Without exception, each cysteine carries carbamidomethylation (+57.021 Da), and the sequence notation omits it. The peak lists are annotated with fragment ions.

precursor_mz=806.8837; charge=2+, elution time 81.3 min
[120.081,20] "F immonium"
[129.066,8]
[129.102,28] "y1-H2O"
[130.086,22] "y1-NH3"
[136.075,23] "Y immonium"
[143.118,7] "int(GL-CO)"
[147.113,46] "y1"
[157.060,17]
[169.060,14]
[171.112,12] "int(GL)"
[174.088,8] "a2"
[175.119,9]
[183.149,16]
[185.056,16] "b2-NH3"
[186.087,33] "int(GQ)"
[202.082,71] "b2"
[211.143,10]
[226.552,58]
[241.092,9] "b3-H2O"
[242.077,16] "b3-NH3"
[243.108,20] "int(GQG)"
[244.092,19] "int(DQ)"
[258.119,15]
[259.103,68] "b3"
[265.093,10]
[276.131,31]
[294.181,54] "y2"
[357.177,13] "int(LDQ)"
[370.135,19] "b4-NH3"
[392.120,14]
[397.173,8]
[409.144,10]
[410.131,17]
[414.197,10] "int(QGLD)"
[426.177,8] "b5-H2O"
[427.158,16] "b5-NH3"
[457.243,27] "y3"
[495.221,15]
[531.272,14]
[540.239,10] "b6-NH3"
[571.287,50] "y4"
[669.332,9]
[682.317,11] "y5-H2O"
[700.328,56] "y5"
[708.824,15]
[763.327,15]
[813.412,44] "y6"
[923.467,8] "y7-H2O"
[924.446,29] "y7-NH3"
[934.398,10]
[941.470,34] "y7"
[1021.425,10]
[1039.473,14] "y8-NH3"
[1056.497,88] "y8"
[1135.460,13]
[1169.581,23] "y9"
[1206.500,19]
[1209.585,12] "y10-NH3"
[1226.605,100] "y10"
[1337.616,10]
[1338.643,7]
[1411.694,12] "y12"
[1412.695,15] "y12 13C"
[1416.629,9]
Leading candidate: SNGQGLDQLENYFK, probability 0.99
Modified residues: none
Chemical formula: C70H105N19O25
Calculated monoisotopic mass: 1611.7529 Da
Backbone bonds with an ion: 12 of 13
Protein: Small ribosomal subunit protein bS6 (rpsF, H9UA36)
Location: 68-81
Protein's organism: Fervidobacterium pennivorans
Observed mass: 1611.753 Da

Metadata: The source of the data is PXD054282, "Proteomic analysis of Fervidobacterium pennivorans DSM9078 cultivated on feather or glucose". The sample was taken from Fervidobacterium pennivorans DSM 9078. Sample conditions: strain: DSM 9078; genome: CP003260. The proteins were cleaved with trypsin. Data acquired on Orbitrap Exploris 480.